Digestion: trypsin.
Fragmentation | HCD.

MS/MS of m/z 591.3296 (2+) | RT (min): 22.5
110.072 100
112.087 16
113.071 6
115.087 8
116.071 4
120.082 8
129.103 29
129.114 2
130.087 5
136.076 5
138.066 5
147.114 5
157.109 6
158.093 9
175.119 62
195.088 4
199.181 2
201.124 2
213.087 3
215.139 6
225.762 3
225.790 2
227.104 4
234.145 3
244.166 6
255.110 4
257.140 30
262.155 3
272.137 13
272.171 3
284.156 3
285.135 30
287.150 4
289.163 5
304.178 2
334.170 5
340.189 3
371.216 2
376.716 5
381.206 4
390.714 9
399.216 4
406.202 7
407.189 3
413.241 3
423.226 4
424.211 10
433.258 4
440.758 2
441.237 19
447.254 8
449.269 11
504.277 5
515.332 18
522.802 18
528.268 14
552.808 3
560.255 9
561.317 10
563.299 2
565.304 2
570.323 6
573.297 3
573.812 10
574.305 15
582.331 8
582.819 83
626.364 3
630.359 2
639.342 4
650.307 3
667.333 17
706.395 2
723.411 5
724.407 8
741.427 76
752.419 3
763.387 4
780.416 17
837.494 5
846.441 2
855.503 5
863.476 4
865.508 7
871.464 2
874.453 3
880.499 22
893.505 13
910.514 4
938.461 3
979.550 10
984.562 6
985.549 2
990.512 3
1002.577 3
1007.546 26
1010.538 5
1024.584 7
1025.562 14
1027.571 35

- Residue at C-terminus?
  R (arginine).

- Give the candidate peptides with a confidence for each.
  * HFRPELLNR - confident

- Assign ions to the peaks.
  110.072 imm. H
112.087 imm. R-NH3
120.082 imm. F
129.114 imm. R
157.109 y1-H2O
158.093 y1-NH3
175.119 y1
227.104 PE internal
257.140 a2
272.137 y2-NH3
285.135 b2
289.163 y2
304.178 FR internal
334.170 b5++
340.189 PEL internal
371.216 y6++
390.714 b6++
413.241 a3
423.226 b3-H2O
424.211 b3-NH3
440.758 y7-NH3++
441.237 b3
447.254 b7++
449.269 y7++
504.277 b8++
515.332 y4
522.802 y8++
582.331 precursor-H2O++
582.819 precursor-NH3++
626.364 y5-H2O
639.342 a5
650.307 b5-NH3
667.333 b5
723.411 y6-H2O
724.407 y6-NH3
741.427 y6
752.419 a6
763.387 b6-NH3
780.416 b6
865.508 a7
880.499 y7-NH3
893.505 b7
979.550 a8
990.512 b8-NH3
1007.546 b8
1027.571 y8-NH3

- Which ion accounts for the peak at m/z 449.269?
  m/z: 449.269 | Ion: y7++ | Description: the last 7 residues (RPELLNR), charge 2+

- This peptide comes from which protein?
  Chaperone protein ClpB1 (LOC123182660, A0A3B5ZYT4), residues 752 to 760 (shared; other genes: 10).